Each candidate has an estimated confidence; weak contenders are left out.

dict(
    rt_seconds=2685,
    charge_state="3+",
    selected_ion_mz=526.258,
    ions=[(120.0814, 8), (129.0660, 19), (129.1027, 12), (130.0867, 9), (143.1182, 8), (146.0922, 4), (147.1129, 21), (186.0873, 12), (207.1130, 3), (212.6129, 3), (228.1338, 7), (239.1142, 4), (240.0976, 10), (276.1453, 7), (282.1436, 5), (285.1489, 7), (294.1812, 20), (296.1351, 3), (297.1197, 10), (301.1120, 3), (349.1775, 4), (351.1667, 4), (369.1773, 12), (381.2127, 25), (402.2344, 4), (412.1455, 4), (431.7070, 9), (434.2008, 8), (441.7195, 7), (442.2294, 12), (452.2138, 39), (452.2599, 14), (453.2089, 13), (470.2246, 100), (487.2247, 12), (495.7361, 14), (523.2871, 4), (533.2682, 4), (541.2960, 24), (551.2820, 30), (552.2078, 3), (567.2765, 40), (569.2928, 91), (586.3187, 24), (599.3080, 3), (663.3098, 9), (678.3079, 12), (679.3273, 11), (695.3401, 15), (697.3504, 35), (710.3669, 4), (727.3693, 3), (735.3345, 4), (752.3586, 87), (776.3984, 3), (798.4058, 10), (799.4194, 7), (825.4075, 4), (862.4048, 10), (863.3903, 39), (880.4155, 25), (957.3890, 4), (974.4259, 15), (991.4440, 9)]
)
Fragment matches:
120.0814  immonium F
129.1027  y1-H2O
130.0867  y1-NH3
147.1129  y1
186.0873  int. QG
228.1338  int. VQ
282.1436  b3
294.1812  y2
301.1120  int. GQD
351.1667  b4-H2O
369.1773  b4
381.2127  y3
431.7070  y8-H2O++
442.2294  a5
452.2138  b5-H2O
470.2246  b5
495.7361  y9-H2O++
541.2960  a6
551.2820  b6-H2O
567.2765  y5
569.2928  b6
678.3079  y6-NH3
695.3401  y6
697.3504  b7
735.3345  y7-NH3
752.3586  y7
825.4075  b8
862.4048  y8-H2O
863.3903  y8-NH3
880.4155  y8
991.4440  y9-NH3
Interpretation: PPSSTVQQGQDASFK (secure, 99%)
Modifications: none
Formula: C67H105N19O25
Share of listed intensity explained: 75%
Bonds covered: 11 of 14
Organism: Homo sapiens
Order not shown by the fragments: P1-S3, D11-A12

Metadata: The sample comes from Homo sapiens. Sample details: strain: OVCAR433; material: exosomes from cell culture; health: epithelial ovarian cancer; method: Q Exactive LC-MS/MS. Fragmentation | HCD.